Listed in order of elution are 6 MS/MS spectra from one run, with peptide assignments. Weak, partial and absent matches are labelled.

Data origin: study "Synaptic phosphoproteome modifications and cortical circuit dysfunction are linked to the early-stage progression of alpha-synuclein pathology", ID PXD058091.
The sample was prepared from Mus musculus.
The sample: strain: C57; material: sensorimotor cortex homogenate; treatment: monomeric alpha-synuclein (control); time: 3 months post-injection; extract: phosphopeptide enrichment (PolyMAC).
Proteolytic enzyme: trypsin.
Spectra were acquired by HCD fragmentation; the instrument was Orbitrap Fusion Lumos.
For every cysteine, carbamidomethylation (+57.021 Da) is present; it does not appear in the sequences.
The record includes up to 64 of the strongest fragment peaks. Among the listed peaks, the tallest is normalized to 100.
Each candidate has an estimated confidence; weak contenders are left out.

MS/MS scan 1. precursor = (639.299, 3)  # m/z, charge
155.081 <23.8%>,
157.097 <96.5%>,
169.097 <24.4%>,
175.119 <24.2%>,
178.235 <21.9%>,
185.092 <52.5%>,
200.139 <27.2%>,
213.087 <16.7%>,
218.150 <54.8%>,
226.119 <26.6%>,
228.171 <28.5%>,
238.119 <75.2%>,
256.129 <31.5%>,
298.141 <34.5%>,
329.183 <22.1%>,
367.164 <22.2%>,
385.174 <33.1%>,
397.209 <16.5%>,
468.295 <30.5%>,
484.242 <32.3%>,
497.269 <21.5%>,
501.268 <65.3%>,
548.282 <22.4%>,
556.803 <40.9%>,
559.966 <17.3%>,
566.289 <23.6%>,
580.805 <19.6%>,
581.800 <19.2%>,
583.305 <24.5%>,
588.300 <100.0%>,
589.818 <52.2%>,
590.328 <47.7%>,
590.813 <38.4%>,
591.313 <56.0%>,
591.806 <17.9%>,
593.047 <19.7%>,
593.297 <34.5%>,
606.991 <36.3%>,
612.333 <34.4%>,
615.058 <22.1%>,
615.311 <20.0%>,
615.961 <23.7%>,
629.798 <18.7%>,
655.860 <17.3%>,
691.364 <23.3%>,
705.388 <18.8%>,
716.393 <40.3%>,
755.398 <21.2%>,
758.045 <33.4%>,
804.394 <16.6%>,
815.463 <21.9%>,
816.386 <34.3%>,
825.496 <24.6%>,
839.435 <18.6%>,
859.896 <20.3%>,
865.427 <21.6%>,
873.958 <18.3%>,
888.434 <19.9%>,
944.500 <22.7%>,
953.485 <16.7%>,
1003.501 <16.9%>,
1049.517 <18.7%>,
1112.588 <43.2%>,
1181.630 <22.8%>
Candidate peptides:
1. SPAEAKS(+79.97)PAT(+79.97)VKSPGEAK isolated at M+1 (0.90)
Modifications: phosphorylation on S7 and phosphorylation on T10
Calculated mass: 1913.8537 Da
Peaks accounted for:
155.081 <23.8%> = ?,
157.097 <96.5%> = a2,
169.097 <24.4%> = ?,
175.119 <24.2%> = ?,
178.235 <21.9%> = ?,
185.092 <52.5%> = b2,
200.139 <27.2%> = y2-H2O,
213.087 <16.7%> = ?,
218.150 <54.8%> = y2,
226.119 <26.6%> = ?,
228.171 <28.5%> = ?,
238.119 <75.2%> = b3-H2O,
256.129 <31.5%> = b3,
298.141 <34.5%> = int. PAE,
329.183 <22.1%> = y3-H2O,
367.164 <22.2%> = b4-H2O,
385.174 <33.1%> = b4,
397.209 <16.5%> = ?,
468.295 <30.5%> = ?,
484.242 <32.3%> = y5-NH3,
497.269 <21.5%> = int. PAEAK,
501.268 <65.3%> = y5,
548.282 <22.4%> = ?,
556.803 <40.9%> = ?,
559.966 <17.3%> = ?,
566.289 <23.6%> = b6-H2O,
580.805 <19.6%> = ?,
581.800 <19.2%> = ?,
583.305 <24.5%> = ?,
588.300 <100.0%> = y6,
589.818 <52.2%> = ?,
590.328 <47.7%> = ?,
590.813 <38.4%> = ?,
591.313 <56.0%> = ?,
591.806 <17.9%> = ?,
593.047 <19.7%> = ?,
593.297 <34.5%> = ?,
606.991 <36.3%> = ?,
612.333 <34.4%> = ?,
615.058 <22.1%> = ?,
615.311 <20.0%> = ?,
615.961 <23.7%> = ?,
629.798 <18.7%> = ?,
655.860 <17.3%> = ?,
691.364 <23.3%> = ?,
705.388 <18.8%> = ?,
716.393 <40.3%> = y7,
755.398 <21.2%> = ?,
758.045 <33.4%> = ?,
804.394 <16.6%> = ?,
815.463 <21.9%> = y8,
816.386 <34.3%> = ?,
825.496 <24.6%> = ?,
839.435 <18.6%> = ?,
859.896 <20.3%> = ?,
865.427 <21.6%> = y17-H3PO4++,
873.958 <18.3%> = ?,
888.434 <19.9%> = ?,
944.500 <22.7%> = ?,
953.485 <16.7%> = ?,
1003.501 <16.9%> = ?,
1049.517 <18.7%> = ?,
1112.588 <43.2%> = ?,
1181.630 <22.8%> = ?

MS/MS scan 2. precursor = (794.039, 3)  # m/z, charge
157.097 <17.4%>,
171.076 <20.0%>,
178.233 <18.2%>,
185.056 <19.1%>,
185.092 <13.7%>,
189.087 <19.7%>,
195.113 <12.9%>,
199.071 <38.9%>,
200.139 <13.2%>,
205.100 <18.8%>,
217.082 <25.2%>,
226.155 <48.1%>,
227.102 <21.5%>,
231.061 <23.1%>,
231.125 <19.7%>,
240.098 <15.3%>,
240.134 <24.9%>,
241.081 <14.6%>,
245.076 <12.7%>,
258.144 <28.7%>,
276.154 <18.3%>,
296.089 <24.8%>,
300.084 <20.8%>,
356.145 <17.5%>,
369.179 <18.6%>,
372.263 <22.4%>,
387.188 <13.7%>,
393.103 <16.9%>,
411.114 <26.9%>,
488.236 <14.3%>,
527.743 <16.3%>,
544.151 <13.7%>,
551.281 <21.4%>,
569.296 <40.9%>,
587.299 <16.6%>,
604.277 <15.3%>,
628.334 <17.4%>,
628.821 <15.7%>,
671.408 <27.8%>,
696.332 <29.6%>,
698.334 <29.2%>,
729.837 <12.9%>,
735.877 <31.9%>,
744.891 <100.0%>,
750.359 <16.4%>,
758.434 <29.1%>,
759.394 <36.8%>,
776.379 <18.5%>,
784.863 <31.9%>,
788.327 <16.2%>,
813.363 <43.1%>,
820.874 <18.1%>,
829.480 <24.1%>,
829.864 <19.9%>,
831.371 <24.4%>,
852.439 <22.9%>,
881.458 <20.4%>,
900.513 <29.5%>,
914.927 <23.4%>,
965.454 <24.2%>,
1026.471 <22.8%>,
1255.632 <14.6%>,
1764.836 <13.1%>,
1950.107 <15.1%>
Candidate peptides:
1. S(+79.97)SPKEEVASEPEEAASPTTPKK isolated at M+1 (0.45)
2. SS(+79.97)PKEEVASEPEEAASPTTPKK isolated at M+1 (0.30)
3. SSPKEEVAS(+79.97)EPEEAASPTTPKK isolated at M+1 (0.10)
Same sequence; the site is what is uncertain.
Peaks accounted for (first sequence):
157.097 <17.4%> = ?,
171.076 <20.0%> = ?,
178.233 <18.2%> = ?,
185.056 <19.1%> = ?,
185.092 <13.7%> = ?,
189.087 <19.7%> = ?,
195.113 <12.9%> = ?,
199.071 <38.9%> = ?,
200.139 <13.2%> = ?,
205.100 <18.8%> = ?,
217.082 <25.2%> = ?,
226.155 <48.1%> = ?,
227.102 <21.5%> = ?,
231.061 <23.1%> = ?,
231.125 <19.7%> = ?,
240.098 <15.3%> = ?,
240.134 <24.9%> = ?,
241.081 <14.6%> = ?,
245.076 <12.7%> = ?,
258.144 <28.7%> = ?,
276.154 <18.3%> = ?,
296.089 <24.8%> = ?,
300.084 <20.8%> = ?,
356.145 <17.5%> = ?,
369.179 <18.6%> = ?,
372.263 <22.4%> = y3,
387.188 <13.7%> = ?,
393.103 <16.9%> = ?,
411.114 <26.9%> = ?,
488.236 <14.3%> = ?,
527.743 <16.3%> = ?,
544.151 <13.7%> = ?,
551.281 <21.4%> = ?,
569.296 <40.9%> = ?,
587.299 <16.6%> = ?,
604.277 <15.3%> = ?,
628.334 <17.4%> = y12++,
628.821 <15.7%> = ?,
671.408 <27.8%> = y6,
696.332 <29.6%> = ?,
698.334 <29.2%> = ?,
729.837 <12.9%> = ?,
735.877 <31.9%> = ?,
744.891 <100.0%> = ?,
750.359 <16.4%> = ?,
758.434 <29.1%> = y7,
759.394 <36.8%> = ?,
776.379 <18.5%> = ?,
784.863 <31.9%> = ?,
788.327 <16.2%> = ?,
813.363 <43.1%> = ?,
820.874 <18.1%> = ?,
829.480 <24.1%> = y8,
829.864 <19.9%> = ?,
831.371 <24.4%> = ?,
852.439 <22.9%> = ?,
881.458 <20.4%> = ?,
900.513 <29.5%> = y9,
914.927 <23.4%> = ?,
965.454 <24.2%> = ?,
1026.471 <22.8%> = b10-H3PO4,
1255.632 <14.6%> = y12,
1764.836 <13.1%> = ?,
1950.107 <15.1%> = ?

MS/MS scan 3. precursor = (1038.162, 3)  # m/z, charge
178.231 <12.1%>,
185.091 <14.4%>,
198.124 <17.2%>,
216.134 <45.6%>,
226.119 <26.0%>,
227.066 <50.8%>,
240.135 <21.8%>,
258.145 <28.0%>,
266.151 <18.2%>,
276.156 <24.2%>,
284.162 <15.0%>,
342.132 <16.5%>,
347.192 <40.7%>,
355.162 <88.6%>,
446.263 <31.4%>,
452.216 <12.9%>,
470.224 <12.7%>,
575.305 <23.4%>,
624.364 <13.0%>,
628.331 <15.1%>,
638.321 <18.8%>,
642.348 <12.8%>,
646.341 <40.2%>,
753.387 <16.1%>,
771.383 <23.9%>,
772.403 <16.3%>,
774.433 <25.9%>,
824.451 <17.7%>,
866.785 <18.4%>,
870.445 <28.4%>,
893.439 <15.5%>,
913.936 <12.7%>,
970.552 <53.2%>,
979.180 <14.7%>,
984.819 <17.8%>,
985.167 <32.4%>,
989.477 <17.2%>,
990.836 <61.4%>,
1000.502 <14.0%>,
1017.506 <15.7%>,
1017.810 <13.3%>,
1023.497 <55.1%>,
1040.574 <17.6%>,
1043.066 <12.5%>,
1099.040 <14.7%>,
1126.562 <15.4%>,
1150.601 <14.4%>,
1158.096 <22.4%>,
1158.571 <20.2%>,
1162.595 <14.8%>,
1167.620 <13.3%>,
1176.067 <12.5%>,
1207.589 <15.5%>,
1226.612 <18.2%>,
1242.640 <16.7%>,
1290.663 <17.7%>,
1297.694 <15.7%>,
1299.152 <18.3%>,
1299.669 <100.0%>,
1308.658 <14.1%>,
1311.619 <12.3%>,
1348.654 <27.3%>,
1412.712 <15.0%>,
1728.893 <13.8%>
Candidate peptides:
1. S(+79.97)PESQLFSIEDIQEVRM(+15.99)GHRTEGLEK isolated at M+1 (0.35)
2. SPES(+79.97)QLFSIEDIQEVRM(+15.99)GHRTEGLEK isolated at M+1 (0.15)
Same sequence; the site is what is uncertain.
Peaks accounted for (first sequence):
178.231 <12.1%> = ?,
185.091 <14.4%> = ?,
198.124 <17.2%> = ?,
216.134 <45.6%> = ?,
226.119 <26.0%> = ?,
227.066 <50.8%> = ?,
240.135 <21.8%> = ?,
258.145 <28.0%> = y2-H2O,
266.151 <18.2%> = ?,
276.156 <24.2%> = y2,
284.162 <15.0%> = ?,
342.132 <16.5%> = ?,
347.192 <40.7%> = ?,
355.162 <88.6%> = ?,
446.263 <31.4%> = y4,
452.216 <12.9%> = ?,
470.224 <12.7%> = ?,
575.305 <23.4%> = y5,
624.364 <13.0%> = ?,
628.331 <15.1%> = ?,
638.321 <18.8%> = ?,
642.348 <12.8%> = ?,
646.341 <40.2%> = ?,
753.387 <16.1%> = ?,
771.383 <23.9%> = ?,
772.403 <16.3%> = ?,
774.433 <25.9%> = ?,
824.451 <17.7%> = ?,
866.785 <18.4%> = ?,
870.445 <28.4%> = ?,
893.439 <15.5%> = ?,
913.936 <12.7%> = ?,
970.552 <53.2%> = ?,
979.180 <14.7%> = ?,
984.819 <17.8%> = ?,
985.167 <32.4%> = ?,
989.477 <17.2%> = ?,
990.836 <61.4%> = ?,
1000.502 <14.0%> = ?,
1017.506 <15.7%> = ?,
1017.810 <13.3%> = ?,
1023.497 <55.1%> = ?,
1040.574 <17.6%> = ?,
1043.066 <12.5%> = ?,
1099.040 <14.7%> = ?,
1126.562 <15.4%> = ?,
1150.601 <14.4%> = ?,
1158.096 <22.4%> = ?,
1158.571 <20.2%> = ?,
1162.595 <14.8%> = ?,
1167.620 <13.3%> = ?,
1176.067 <12.5%> = ?,
1207.589 <15.5%> = ?,
1226.612 <18.2%> = ?,
1242.640 <16.7%> = ?,
1290.663 <17.7%> = ?,
1297.694 <15.7%> = ?,
1299.152 <18.3%> = ?,
1299.669 <100.0%> = ?,
1308.658 <14.1%> = ?,
1311.619 <12.3%> = ?,
1348.654 <27.3%> = ?,
1412.712 <15.0%> = ?,
1728.893 <13.8%> = ?

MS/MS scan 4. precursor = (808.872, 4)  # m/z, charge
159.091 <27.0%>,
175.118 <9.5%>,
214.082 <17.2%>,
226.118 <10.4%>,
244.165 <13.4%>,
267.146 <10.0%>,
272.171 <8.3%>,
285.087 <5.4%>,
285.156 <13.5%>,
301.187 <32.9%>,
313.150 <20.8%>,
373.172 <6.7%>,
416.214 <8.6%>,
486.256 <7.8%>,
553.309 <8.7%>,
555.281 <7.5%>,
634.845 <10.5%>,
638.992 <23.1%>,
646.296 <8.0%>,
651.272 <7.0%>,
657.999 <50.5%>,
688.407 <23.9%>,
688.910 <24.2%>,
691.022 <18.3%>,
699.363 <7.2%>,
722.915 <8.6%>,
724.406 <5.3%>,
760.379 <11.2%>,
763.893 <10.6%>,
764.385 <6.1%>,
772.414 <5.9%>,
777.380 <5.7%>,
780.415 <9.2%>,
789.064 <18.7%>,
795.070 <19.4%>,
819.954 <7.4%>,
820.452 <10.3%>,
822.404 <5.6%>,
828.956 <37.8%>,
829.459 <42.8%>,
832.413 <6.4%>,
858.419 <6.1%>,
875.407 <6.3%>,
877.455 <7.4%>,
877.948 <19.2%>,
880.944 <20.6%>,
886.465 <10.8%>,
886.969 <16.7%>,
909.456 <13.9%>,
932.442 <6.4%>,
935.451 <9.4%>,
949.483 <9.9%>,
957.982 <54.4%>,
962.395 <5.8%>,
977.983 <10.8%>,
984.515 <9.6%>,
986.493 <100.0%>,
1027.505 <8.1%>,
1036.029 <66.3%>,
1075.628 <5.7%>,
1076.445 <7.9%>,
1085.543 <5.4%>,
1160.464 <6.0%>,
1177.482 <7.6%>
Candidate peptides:
1. DKELCGGSDNTWDPDSPPRKPVIAT(+79.97)N(+0.98)GPK (0.75)
Peaks accounted for:
159.091 <27.0%> = immonium W,
175.118 <9.5%> = ?,
214.082 <17.2%> = ?,
226.118 <10.4%> = b2-H2O,
244.165 <13.4%> = y2,
267.146 <10.0%> = ?,
272.171 <8.3%> = ?,
285.087 <5.4%> = ?,
285.156 <13.5%> = ?,
301.187 <32.9%> = y3,
313.150 <20.8%> = ?,
373.172 <6.7%> = b3,
416.214 <8.6%> = y4,
486.256 <7.8%> = b4,
553.309 <8.7%> = ?,
555.281 <7.5%> = ?,
634.845 <10.5%> = ?,
638.992 <23.1%> = ?,
646.296 <8.0%> = b5,
651.272 <7.0%> = ?,
657.999 <50.5%> = ?,
688.407 <23.9%> = ?,
688.910 <24.2%> = ?,
691.022 <18.3%> = ?,
699.363 <7.2%> = ?,
722.915 <8.6%> = y14-H3PO4++,
724.406 <5.3%> = ?,
760.379 <11.2%> = ?,
763.893 <10.6%> = ?,
764.385 <6.1%> = ?,
772.414 <5.9%> = ?,
777.380 <5.7%> = ?,
780.415 <9.2%> = ?,
789.064 <18.7%> = ?,
795.070 <19.4%> = ?,
819.954 <7.4%> = ?,
820.452 <10.3%> = ?,
822.404 <5.6%> = ?,
828.956 <37.8%> = y16-H3PO4++,
829.459 <42.8%> = y16-H3PO4++ 13C,
832.413 <6.4%> = ?,
858.419 <6.1%> = ?,
875.407 <6.3%> = ?,
877.455 <7.4%> = ?,
877.948 <19.2%> = y16++,
880.944 <20.6%> = ?,
886.465 <10.8%> = y17-H3PO4++,
886.969 <16.7%> = y17-H3PO4++ 13C,
909.456 <13.9%> = ?,
932.442 <6.4%> = ?,
935.451 <9.4%> = y17++,
949.483 <9.9%> = ?,
957.982 <54.4%> = ?,
962.395 <5.8%> = b9,
977.983 <10.8%> = ?,
984.515 <9.6%> = ?,
986.493 <100.0%> = ?,
1027.505 <8.1%> = ?,
1036.029 <66.3%> = ?,
1075.628 <5.7%> = ?,
1076.445 <7.9%> = b10,
1085.543 <5.4%> = ?,
1160.464 <6.0%> = b11-NH3,
1177.482 <7.6%> = b11

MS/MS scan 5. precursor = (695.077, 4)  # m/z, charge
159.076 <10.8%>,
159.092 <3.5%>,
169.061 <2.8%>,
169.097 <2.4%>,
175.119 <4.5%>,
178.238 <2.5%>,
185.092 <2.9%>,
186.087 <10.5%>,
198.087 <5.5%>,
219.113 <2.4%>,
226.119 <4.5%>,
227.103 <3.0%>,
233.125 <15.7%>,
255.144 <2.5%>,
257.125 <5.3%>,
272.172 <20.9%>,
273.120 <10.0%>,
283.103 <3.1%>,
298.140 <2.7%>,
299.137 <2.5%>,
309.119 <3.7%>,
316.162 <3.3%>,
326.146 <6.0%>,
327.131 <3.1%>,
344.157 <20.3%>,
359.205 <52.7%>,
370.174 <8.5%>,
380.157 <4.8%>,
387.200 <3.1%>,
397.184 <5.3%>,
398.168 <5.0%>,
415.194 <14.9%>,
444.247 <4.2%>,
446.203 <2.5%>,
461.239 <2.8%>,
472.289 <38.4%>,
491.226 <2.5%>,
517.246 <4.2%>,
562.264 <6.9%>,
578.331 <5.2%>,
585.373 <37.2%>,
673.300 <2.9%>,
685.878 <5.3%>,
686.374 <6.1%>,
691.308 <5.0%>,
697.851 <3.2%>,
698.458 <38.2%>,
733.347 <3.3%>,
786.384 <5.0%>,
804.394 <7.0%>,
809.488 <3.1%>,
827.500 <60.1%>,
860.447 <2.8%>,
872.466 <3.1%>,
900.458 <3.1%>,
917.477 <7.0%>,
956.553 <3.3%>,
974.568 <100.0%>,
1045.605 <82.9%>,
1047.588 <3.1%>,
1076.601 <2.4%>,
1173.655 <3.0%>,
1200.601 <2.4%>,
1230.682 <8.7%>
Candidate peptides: no reliable match

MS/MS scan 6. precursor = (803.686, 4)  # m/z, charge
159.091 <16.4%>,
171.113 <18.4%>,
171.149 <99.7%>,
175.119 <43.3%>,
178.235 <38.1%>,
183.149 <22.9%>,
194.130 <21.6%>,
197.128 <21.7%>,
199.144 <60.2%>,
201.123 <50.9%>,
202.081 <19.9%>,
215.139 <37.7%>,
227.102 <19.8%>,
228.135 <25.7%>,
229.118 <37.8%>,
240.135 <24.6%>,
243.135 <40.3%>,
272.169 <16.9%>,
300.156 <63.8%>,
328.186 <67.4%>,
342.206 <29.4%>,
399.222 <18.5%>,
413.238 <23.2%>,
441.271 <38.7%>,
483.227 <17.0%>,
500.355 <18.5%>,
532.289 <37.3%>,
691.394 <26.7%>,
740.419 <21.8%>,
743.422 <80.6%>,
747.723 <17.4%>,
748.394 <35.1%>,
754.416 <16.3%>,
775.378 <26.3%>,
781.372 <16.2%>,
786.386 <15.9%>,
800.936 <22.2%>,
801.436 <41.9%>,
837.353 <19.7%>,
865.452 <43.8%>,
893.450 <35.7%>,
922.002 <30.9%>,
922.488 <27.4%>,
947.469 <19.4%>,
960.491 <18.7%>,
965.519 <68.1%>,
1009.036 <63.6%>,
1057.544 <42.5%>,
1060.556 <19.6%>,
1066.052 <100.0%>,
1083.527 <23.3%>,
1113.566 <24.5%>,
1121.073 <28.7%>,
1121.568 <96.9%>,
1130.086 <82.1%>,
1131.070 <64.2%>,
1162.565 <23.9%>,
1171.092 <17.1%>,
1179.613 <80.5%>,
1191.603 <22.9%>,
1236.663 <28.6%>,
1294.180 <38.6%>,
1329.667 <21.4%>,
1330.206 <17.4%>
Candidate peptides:
1. VVELLADIVQNSSLEDSQIEKERDVILR isolated at M+1 (0.85)
Modifications: none
Calculated mass: 3209.7143 Da
Peaks accounted for:
159.091 <16.4%> = ?,
171.113 <18.4%> = ?,
171.149 <99.7%> = a2,
175.119 <43.3%> = y1,
178.235 <38.1%> = ?,
183.149 <22.9%> = ?,
194.130 <21.6%> = ?,
197.128 <21.7%> = ?,
199.144 <60.2%> = b2,
201.123 <50.9%> = int. SL,
202.081 <19.9%> = int. NS,
215.139 <37.7%> = int. EL-CO,
227.102 <19.8%> = ?,
228.135 <25.7%> = int. VQ,
229.118 <37.8%> = int. VE,
240.135 <24.6%> = ?,
243.135 <40.3%> = int. EL,
272.169 <16.9%> = ?,
300.156 <63.8%> = int. LAD,
328.186 <67.4%> = b3,
342.206 <29.4%> = ?,
399.222 <18.5%> = int. ADIV,
413.238 <23.2%> = int. LLAD,
441.271 <38.7%> = b4,
483.227 <17.0%> = ?,
500.355 <18.5%> = y4,
532.289 <37.3%> = ?,
691.394 <26.7%> = y11-NH3++,
740.419 <21.8%> = b7,
743.422 <80.6%> = y12++,
747.723 <17.4%> = ?,
748.394 <35.1%> = ?,
754.416 <16.3%> = ?,
775.378 <26.3%> = ?,
781.372 <16.2%> = ?,
786.386 <15.9%> = ?,
800.936 <22.2%> = y13++,
801.436 <41.9%> = y13++ 13C,
837.353 <19.7%> = ?,
865.452 <43.8%> = y14++,
893.450 <35.7%> = ?,
922.002 <30.9%> = y15++,
922.488 <27.4%> = ?,
947.469 <19.4%> = ?,
960.491 <18.7%> = ?,
965.519 <68.1%> = y16++,
1009.036 <63.6%> = y17++,
1057.544 <42.5%> = y18-NH3++,
1060.556 <19.6%> = ?,
1066.052 <100.0%> = y18++,
1083.527 <23.3%> = ?,
1113.566 <24.5%> = ?,
1121.073 <28.7%> = y19-H2O++,
1121.568 <96.9%> = y19-NH3++,
1130.086 <82.1%> = y19++,
1131.070 <64.2%> = ?,
1162.565 <23.9%> = ?,
1171.092 <17.1%> = ?,
1179.613 <80.5%> = y20++,
1191.603 <22.9%> = ?,
1236.663 <28.6%> = ?,
1294.180 <38.6%> = ?,
1329.667 <21.4%> = ?,
1330.206 <17.4%> = ?